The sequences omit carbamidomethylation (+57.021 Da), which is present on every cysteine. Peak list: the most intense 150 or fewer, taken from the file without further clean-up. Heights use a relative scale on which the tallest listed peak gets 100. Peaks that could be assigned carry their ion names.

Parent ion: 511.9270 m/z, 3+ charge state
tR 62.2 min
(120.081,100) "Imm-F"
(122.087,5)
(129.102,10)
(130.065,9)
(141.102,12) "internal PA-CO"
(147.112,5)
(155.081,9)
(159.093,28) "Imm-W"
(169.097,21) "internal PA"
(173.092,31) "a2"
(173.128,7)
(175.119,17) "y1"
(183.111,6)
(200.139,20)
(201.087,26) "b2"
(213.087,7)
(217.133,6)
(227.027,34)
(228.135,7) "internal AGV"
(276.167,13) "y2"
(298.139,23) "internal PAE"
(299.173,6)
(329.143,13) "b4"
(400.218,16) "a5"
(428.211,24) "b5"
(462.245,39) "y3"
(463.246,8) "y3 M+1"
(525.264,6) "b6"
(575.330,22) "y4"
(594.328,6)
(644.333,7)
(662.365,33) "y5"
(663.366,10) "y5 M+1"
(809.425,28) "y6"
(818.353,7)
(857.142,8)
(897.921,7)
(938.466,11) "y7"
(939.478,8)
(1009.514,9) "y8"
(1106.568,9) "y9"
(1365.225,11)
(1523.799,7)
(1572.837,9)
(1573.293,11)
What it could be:
#1 AEAGVPAEFSIWTR - very high, 99%
Calculated monoisotopic mass: 1532.7623 Da | Precursor error: -2.1 ppm | Intensity explained: 71% | Bonds covered: 11 of 13 | Protein match: Filamin-A (FLNA, P21333) | Position in protein: 2251-2264 | Precursor neutral mass: 1532.759 Da

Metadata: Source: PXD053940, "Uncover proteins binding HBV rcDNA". The sample analysed here came from Homo sapiens. Conditions of this sample: strain: HepG2-NTCP-K7; material: cell extract; time: 5 min; extract: streptavidin bead pull-down, urea elution. Enzyme: trypsin. How were the spectra acquired? On Orbitrap Exploris 480, using HCD.